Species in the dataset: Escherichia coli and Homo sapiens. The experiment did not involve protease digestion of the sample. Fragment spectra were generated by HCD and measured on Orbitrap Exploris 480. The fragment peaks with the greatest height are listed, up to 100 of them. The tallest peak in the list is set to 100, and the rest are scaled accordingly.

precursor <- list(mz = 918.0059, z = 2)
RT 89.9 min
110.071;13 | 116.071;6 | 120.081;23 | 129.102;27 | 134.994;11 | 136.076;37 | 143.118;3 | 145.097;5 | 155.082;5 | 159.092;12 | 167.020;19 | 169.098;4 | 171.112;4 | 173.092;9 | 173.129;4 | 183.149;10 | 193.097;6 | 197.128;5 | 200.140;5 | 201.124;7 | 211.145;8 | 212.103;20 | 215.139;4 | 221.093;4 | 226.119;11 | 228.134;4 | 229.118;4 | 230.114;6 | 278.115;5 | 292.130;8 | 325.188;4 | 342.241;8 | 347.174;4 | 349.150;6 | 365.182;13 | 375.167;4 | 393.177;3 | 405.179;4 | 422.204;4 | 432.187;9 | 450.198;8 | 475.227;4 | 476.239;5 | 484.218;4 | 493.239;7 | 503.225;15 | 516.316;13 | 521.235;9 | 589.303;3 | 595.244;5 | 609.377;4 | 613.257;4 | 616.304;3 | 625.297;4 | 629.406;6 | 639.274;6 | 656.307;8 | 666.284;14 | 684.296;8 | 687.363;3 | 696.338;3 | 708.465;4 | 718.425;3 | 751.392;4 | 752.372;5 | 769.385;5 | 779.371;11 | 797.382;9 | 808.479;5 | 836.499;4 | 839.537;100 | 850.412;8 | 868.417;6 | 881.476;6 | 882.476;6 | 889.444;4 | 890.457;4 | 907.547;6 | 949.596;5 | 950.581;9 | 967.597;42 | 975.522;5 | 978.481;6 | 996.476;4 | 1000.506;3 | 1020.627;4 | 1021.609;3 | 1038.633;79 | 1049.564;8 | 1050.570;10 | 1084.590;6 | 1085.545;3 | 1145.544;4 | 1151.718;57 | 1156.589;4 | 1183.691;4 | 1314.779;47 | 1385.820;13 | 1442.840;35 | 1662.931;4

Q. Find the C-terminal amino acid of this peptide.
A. L/I, leucine or isoleucine.

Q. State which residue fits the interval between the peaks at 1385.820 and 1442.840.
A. The gap amounts to 57.020; the matching residue is glycine (G) at residue mass 57.021.

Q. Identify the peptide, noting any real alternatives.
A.
1. ATGYGAYLAQPLLREVL: secure, 99%

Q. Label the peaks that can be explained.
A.
imm Y 136.076
a2 145.097
b2-H2O 155.082
b2 173.092
internal PL-CO 183.149
internal GY-CO 193.097
internal EV-CO 201.124
internal PL 211.145
b3-H2O 212.103
internal GY 221.093
internal QP 226.119
internal EV 229.118
b3 230.114
internal GYG 278.115
internal YGA 292.130
internal GYGA 349.150
a4 365.182
b4-H2O 375.167
b4 393.177
a5 422.204
b5-H2O 432.187
b5 450.198
a6 493.239
b6-H2O 503.225
y4 516.316
b6 521.235
internal PLLRE 609.377
y5 629.406
a7 656.307
b7-H2O 666.284
b7 684.296
a8 769.385
b8-H2O 779.371
b8 797.382
y7 839.537
b9-H2O 850.412
b9 868.417
y8 967.597
b10 996.476
y9-H2O 1020.627
y9-NH3 1021.609
y9 1038.633
y10 1151.718
y11 1314.779
y12 1385.820
y13 1442.840
y15 1662.931

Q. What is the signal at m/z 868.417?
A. The peak at m/z 868.417 is b9: the first 9 residues (ATGYGAYLA), charge 1+.

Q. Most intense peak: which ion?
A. At m/z 839.537: y7, corresponding to the last 7 residues (PLLREVL), charge 1+.